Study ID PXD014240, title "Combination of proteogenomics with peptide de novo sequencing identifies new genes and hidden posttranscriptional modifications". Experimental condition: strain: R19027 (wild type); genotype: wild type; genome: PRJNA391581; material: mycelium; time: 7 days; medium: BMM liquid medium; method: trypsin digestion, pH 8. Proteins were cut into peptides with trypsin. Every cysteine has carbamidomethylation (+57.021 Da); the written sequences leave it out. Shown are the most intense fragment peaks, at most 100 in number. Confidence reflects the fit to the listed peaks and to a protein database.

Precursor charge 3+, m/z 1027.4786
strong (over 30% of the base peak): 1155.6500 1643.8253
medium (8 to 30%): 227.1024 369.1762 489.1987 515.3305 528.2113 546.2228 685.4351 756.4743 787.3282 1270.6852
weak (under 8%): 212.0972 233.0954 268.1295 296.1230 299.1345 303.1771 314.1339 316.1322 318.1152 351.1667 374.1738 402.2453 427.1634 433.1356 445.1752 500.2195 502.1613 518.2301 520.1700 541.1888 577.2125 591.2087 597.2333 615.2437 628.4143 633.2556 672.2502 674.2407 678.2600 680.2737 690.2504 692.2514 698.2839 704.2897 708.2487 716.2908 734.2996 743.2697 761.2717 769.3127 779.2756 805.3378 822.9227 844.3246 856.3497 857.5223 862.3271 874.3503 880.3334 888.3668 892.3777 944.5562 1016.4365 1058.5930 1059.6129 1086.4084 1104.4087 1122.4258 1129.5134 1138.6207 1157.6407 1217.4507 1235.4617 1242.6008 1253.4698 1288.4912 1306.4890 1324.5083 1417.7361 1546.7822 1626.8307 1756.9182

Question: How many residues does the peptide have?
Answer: 29 residues long.

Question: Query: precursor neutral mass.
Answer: Evaluating 3 × (m/z − 1.00728) gives 3079.414 Da.

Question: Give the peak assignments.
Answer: internal PE = 227.1024, internal TM = 233.0954, b3-H2O = 296.1230, internal PNS = 299.1345, y2 = 303.1771, b3 = 314.1339, internal PEF = 374.1738, y3 = 402.2453, b4-H2O = 427.1634, internal DDMA = 433.1356, b4 = 445.1752, internal PEFD = 489.1987, y4 = 515.3305, a5 = 518.2301, b5-H2O = 528.2113, b5 = 546.2228, b6-H2O = 615.2437, y5 = 628.4143, b6 = 633.2556, y6 = 685.4351, b7-H2O = 716.2908, b7 = 734.2996, y7 = 756.4743, b8-H2O = 787.3282, b8 = 805.3378, y8 = 857.5223, b9-H2O = 874.3503, b9 = 892.3777, y9 = 944.5562, y10 = 1058.5930, b11-H2O = 1104.4087, b11 = 1122.4258, y11-NH3 = 1138.6207, y11 = 1155.6500, b12-H2O = 1235.4617, b12 = 1253.4698, y12 = 1270.6852, b13-H2O = 1306.4890, b13 = 1324.5083, y13 = 1417.7361, y14 = 1546.7822, y15-NH3 = 1626.8307, y15 = 1643.8253, y16 = 1756.9182

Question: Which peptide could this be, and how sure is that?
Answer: (pyro)-QTTMTSTASDDMAIPEFDPNSTAGILVQR (confident, 99%)

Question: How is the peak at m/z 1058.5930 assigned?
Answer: The peak at m/z 1058.5930 is y10: the last 10 residues (NSTAGILVQR), charge 1+.